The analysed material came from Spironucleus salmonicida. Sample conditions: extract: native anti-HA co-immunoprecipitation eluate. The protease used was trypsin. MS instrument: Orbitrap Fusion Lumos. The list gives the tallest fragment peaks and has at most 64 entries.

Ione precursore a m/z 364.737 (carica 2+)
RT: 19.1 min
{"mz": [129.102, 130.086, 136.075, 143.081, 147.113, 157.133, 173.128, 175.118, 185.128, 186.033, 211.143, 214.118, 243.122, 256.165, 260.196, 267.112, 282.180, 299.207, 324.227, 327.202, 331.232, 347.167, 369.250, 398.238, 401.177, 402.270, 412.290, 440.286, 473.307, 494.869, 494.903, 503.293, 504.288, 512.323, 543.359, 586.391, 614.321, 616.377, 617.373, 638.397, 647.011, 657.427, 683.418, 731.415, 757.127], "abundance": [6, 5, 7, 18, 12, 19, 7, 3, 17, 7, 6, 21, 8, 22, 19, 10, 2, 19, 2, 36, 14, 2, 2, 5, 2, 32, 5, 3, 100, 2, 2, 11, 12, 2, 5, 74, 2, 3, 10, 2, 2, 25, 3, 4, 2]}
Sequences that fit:
1. AAIAAAIK - confident
Modifications: none; Formula: C33H61N9O9; Share of listed intensity explained: 78%; From protein: Translation elongation factor 1-beta (SS50377_11568, V6LUC8); Taxon: Spironucleus salmonicida; Neutral mass: 727.459 Da
Peak annotations:
129.102 → y1-H2O
130.086 → y1-NH3
143.081 → b2
147.113 → y1
157.133 → internal AI-CO
185.128 → internal AI
214.118 → internal AAA
256.165 → b3
260.196 → y2
299.207 → a4
327.202 → b4
331.232 → y3
398.238 → b5
402.270 → y4
473.307 → y5
586.391 → y6
657.427 → y7